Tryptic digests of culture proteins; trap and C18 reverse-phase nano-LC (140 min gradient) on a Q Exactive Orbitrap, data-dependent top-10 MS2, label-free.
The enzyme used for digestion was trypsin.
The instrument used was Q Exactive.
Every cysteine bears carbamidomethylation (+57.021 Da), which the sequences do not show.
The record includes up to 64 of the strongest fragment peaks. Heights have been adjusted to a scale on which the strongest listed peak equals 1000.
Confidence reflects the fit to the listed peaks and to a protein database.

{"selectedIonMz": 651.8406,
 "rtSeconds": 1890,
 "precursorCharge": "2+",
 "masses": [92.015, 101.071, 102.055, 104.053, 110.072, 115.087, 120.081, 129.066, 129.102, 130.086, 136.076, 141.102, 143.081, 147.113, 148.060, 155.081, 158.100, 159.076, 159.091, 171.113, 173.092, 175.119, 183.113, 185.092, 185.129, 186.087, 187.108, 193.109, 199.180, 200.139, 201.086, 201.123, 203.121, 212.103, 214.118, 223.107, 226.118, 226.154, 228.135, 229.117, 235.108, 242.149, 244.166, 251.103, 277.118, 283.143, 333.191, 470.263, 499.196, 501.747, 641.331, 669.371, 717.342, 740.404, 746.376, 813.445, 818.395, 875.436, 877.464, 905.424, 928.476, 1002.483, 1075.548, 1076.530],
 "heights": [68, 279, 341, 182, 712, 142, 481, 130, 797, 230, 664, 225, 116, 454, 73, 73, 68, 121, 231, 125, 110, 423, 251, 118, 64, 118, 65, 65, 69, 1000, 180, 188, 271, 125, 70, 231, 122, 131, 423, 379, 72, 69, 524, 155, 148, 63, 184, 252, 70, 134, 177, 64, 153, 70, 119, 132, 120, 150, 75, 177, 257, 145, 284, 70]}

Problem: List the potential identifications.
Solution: NLFDGSAKPEPK
How sure: 99%

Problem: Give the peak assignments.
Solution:
- 147.113: y(1)
- 244.166: y(2)
- 470.263: y(4)
- 813.445: y(8)
- 928.476: y(9)
- 1075.548: y(10)
- 228.135: b(2)
- 129.102: y(1)-H2O
- 130.086: y(1)-NH3
- 226.154: y(2)-H2O
- 200.139: a(2)
- 102.055: immonium E
- 120.081: immonium F